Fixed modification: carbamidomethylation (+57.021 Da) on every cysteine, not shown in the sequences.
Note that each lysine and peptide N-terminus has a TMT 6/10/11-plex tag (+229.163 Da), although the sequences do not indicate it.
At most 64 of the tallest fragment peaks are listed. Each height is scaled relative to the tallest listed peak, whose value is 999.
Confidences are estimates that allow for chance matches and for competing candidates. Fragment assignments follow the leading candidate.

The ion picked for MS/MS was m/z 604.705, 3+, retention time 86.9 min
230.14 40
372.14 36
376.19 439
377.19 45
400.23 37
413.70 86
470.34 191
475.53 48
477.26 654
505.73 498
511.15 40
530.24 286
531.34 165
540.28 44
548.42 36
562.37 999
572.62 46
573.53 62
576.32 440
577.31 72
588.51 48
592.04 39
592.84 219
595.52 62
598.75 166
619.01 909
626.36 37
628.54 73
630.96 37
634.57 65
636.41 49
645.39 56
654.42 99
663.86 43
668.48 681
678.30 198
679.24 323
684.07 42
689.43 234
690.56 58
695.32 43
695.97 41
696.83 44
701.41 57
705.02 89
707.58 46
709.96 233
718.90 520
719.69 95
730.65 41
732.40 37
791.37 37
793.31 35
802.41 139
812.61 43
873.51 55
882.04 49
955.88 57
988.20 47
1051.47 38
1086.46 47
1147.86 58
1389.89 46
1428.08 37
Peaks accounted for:
376.19 y_1 +K
477.26 y_2 +T
576.32 y_3 +V
689.43 y_4 +L
802.41 y_5 +L
873.51 y_6 +A
626.36 y_10(2+)
413.70 b_6(2+)
470.34 b_7(2+) +L
505.73 b_8(2+) +A
619.01 b_10(2+) +LL
668.48 b_11(2+) +V
718.90 b_12(2+) +T
709.96 b_12-18(2+)
562.37 b_9(2+) or y_8(2+)
598.75 precursor-18(3+)
377.19 y_1+i
577.31 y_3+i
690.56 y_4+i
Peptide candidates:
1) ETTAGHLALLVTK - 99%
Modified residues: only the fixed ones; Chemical formula: C76[13C]8H144N18[15N]2O23; Monoisotopic mass: 1811.0922 Da; Explained intensity: 67%; Backbone bonds with an ion: 8 of 12; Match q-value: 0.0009; From protein: Solute carrier family 12 member 5 (SLC12A5, Q9H2X9); Neutral mass: 1811.093 Da; Order not fixed by the main ion series: E1-T3, A4-H6

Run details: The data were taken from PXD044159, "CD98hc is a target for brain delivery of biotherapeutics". The biological material was derived from Homo sapiens. The peptides come from proteins digested with trypsin. Measured on Orbitrap Fusion (CID). Low-resolution MS/MS; allow 0.5 m/z on fragment masses.